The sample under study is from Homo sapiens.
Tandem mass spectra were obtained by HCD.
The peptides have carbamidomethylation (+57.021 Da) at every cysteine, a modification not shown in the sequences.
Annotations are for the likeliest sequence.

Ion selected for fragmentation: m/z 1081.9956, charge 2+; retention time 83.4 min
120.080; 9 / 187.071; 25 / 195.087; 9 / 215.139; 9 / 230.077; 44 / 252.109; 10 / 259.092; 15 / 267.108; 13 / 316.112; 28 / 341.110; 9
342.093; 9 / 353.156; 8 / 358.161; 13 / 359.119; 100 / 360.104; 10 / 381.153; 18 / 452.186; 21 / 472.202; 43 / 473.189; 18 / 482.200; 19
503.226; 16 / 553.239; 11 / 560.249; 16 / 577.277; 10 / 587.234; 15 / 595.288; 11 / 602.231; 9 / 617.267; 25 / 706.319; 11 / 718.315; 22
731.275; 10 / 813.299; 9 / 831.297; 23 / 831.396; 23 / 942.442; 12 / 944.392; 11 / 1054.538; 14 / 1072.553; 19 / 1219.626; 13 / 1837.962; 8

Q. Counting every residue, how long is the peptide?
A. Number of residues: 19.

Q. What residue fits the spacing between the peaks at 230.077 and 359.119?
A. The residue mass of glutamate (E) is 129.043, which matches the gap of 129.042.

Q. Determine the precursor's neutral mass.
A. 2161.977 Da; that is (m/z − 1.00728) times 2.

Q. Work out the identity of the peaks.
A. 503.226 = y4; 560.249 = y5; 617.267 = y6; 718.315 = y7; 831.396 = y8; 1072.553 = y10; 1219.626 = y11; 230.077 = b2; 359.119 = b3; 472.202 = b4; 587.234 = b5; 831.297 = b7; 944.392 = b8; 942.442 = y9-17; 1054.538 = y10-18; 341.110 = b3-18; 813.299 = b7-18; 195.087 = GH internal; 215.139 = LT internal; 252.109 = GGH internal; 259.092 = EE internal; 267.108 = HE internal; 342.093 = DED-18 internal; 353.156 = TGGH internal; 358.161 = ELD internal; 360.104 = DED internal; 381.153 = GGHE internal; 473.189 = LDED internal; 120.080 = imm F

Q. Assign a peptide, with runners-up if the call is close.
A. [Carbamyl]-GEELDEDLFLQLTGGHEAF
How sure: confident